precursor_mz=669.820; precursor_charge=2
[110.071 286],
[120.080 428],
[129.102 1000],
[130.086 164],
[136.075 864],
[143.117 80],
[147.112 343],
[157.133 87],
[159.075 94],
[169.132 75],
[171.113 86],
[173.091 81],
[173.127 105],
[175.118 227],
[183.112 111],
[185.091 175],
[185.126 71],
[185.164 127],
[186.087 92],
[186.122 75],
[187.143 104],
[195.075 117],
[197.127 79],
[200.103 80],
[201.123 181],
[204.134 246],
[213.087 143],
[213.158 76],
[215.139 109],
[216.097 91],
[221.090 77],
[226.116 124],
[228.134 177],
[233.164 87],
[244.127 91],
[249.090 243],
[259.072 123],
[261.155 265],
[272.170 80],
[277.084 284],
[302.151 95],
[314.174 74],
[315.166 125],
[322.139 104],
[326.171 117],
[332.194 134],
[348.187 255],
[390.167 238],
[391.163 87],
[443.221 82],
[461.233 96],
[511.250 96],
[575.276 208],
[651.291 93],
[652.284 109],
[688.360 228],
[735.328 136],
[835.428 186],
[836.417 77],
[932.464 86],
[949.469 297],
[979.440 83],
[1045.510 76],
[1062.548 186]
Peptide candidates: {"M[Oxidation]ELNFLNEQGK": 0.99}
Molecular formula: C57H91N15O20S
Calculated monoisotopic mass: 1337.6286 Da
Share of listed intensity explained: 47%
Backbone bonds with an ion: 9 of 10
Neutral mass: 1337.625 Da
Order not fixed by the main ion series: M1-E2
Ion assignments: 120.080 -> imm. F | 129.102 -> y1-H2O | 130.086 -> y1-NH3 | 147.112 -> y1 | 186.122 -> y2-H2O | 204.134 -> y2 | 213.087 -> b2-CH4SO | 249.090 -> a2 | 259.072 -> b2-H2O | 277.084 -> b2 | 315.166 -> y3-NH3 | 326.171 -> b3-CH4SO | 332.194 -> y3 | 390.167 -> b3 | 443.221 -> y4-H2O | 461.233 -> y4 | 575.276 -> y5 | 688.360 -> y6 | 835.428 -> y7 | 949.469 -> y8 | 1062.548 -> y9

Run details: Conditions of this sample: organism: human gut metagenome; material: feces (ex vivo cultured gut microbiota). Digestion was done with trypsin. The instrument was Orbitrap Exploris 480, and the fragmentation method was HCD.